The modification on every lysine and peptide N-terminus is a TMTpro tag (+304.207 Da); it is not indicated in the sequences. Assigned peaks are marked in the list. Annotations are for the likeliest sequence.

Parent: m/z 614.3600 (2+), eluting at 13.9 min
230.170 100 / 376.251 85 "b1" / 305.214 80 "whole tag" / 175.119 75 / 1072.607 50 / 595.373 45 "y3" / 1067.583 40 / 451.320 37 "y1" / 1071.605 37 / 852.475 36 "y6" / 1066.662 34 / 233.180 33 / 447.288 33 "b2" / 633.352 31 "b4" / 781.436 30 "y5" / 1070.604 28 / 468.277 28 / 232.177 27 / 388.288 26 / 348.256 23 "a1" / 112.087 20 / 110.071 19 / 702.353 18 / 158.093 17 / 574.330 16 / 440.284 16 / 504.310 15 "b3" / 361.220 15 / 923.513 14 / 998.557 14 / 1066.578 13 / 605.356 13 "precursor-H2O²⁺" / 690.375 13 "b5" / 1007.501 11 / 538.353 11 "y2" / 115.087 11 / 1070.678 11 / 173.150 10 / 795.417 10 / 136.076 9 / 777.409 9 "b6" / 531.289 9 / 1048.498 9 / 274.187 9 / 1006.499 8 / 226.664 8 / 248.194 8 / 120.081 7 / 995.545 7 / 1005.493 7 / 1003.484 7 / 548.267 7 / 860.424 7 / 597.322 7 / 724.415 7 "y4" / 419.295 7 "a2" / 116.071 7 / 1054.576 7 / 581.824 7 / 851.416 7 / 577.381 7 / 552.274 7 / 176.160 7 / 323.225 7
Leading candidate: AAGEGSK - 0.99
PTMs: only the fixed ones
Precursor mass error: -5.0 ppm
Bond coverage: 6 of 6
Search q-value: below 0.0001
Source protein: Ribosome biogenesis protein BMS1 homolog (BMS1, Q14692)
Residues: 542-548
Protein's organism: Homo sapiens
Measured neutral mass: 1226.705 Da
Order not shown by the fragments: none

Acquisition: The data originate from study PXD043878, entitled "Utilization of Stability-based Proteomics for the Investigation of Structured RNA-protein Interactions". The sample was prepared from Homo sapiens. The proteins were cleaved with trypsin. Recorded with HCD fragmentation (instrument: Orbitrap Exploris 480).